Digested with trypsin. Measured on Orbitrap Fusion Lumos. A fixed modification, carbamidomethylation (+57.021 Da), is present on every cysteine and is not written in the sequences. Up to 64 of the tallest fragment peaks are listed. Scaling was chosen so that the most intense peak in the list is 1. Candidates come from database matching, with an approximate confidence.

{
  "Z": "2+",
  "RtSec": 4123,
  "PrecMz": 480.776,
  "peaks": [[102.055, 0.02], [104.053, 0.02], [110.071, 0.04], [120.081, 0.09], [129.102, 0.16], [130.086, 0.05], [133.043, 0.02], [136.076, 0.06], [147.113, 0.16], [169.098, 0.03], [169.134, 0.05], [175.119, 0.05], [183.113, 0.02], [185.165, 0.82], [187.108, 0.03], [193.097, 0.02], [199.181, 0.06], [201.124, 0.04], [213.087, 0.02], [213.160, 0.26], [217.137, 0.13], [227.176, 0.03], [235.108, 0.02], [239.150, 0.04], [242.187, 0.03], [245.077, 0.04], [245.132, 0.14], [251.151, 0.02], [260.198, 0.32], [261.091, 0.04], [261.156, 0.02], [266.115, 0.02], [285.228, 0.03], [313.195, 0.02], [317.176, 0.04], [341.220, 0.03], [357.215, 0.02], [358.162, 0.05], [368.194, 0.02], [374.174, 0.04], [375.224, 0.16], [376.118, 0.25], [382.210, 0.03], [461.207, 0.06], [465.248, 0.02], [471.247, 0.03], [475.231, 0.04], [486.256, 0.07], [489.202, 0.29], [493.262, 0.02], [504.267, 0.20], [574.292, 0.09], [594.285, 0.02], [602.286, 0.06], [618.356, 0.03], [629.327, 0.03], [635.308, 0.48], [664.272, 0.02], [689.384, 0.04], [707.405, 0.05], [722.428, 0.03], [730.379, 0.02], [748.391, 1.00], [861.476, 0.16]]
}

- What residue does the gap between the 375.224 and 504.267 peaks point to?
  Measured gap 129.043 versus residue mass 129.043: a match to glutamate (E).

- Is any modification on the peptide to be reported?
  The answer is no.

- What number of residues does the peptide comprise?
  Number of residues: 8.

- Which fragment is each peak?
  * 147.113 = y1 +K
* 260.198 = y2 +L
* 375.224 = y3 +D
* 504.267 = y4 +E
* 635.308 = y5 +M
* 748.391 = y6 +I
* 861.476 = y7 +I
* 213.160 = b2 +VI
* 129.102 = y1-H2O
* 130.086 = y1-NH3
* 242.187 = y2-H2O
* 357.215 = y3-H2O
* 486.256 = y4-H2O
* 730.379 = y6-H2O
* 185.165 = a2
* 199.181 = int II-CO
* 217.137 = int IM-CO
* 227.176 = int II
* 245.077 = int ED
* 245.132 = int IM
* 261.091 = int ME
* 358.162 = int EDL
* 374.174 = int IME
* 376.118 = int MED
* 489.202 = int IMED
* 102.055 = Imm-E
* 104.053 = Imm-M

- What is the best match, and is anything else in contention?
  VIIMEDLK - 0.99

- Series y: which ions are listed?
  y1, y2, y3, y4, y5, y6 and y7.

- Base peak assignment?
  The ion y6 accounts for m/z 748.391: the last 6 residues (IMEDLK), charge 1+.

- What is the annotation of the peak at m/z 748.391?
  The peak at m/z 748.391 is the ion y6, which here means the last 6 residues (IMEDLK), charge 1+.

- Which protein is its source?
  CHK kinase-like domain-containing protein (g.11591, A0A1B6FYP0, Cuerna arida), residues 122 to 129.